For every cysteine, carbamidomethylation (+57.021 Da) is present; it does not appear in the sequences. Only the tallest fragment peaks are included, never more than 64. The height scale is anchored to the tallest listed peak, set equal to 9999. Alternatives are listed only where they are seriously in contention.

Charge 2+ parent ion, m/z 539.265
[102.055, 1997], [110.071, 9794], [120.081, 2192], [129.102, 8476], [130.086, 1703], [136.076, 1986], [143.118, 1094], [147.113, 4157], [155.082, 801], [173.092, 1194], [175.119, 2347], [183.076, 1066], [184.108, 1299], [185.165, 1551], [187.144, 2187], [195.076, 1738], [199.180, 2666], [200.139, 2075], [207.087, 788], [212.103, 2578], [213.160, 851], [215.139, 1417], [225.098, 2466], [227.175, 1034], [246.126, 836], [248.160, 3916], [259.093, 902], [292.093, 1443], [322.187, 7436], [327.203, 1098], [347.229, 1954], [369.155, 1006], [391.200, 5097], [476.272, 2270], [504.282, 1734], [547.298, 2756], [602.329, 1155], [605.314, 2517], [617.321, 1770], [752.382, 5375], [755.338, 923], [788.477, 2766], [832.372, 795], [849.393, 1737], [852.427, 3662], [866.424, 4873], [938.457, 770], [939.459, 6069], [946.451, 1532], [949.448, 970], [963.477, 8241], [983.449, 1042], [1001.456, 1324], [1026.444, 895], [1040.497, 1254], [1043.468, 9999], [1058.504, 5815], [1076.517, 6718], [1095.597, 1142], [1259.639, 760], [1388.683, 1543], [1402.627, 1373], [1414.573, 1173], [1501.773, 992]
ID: NPNFEEVTK (99%)
PTMs: none
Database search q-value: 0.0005
Neutral mass: 1076.515 Da
Order taken from the database: none
Matched peaks: 102.055 = immonium E | 120.081 = immonium F | 129.102 = y1-H2O | 130.086 = y1-NH3 | 147.113 = y1 | 184.108 = a2 | 195.076 = b2-NH3 | 212.103 = b2 | 248.160 = y2 | 347.229 = y3 | 476.272 = y4 | 605.314 = y5 | 752.382 = y6 | 849.393 = y7-NH3 | 866.424 = y7 | 946.451 = y8-NH3 | 963.477 = y8

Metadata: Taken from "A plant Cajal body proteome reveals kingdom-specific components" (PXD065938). Organism of origin: Nicotiana benthamiana. Sample conditions: material: leaf nuclear fractions and isolated Cajal bodies; extract: fluorescence-activated sorted nuclei and particles, crosslink reversed; method: label-free, Orbitrap Exploris 480, top20 HCD; pooled peak list. Cleavage enzyme: trypsin. Processing: isotope clusters collapsed and converted to charge 1; other peaks left as measured.